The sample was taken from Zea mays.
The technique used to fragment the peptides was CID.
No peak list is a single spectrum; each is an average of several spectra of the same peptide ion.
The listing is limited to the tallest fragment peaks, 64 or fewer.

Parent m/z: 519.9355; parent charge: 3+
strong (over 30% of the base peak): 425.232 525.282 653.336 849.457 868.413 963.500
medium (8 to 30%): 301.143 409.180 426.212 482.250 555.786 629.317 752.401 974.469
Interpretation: NSVFFNPVQVHNR, probability 99%
Modified residues: none | Bond coverage: 8 of 12
Labelled peaks:
426.212 → y3
525.282 → y4
653.336 → y5
752.401 → y6
849.457 → y7
425.232 → y7++
963.500 → y8
482.250 → y8++
555.786 → y9++
629.317 → y10++
301.143 → b3
409.180 → y3-NH3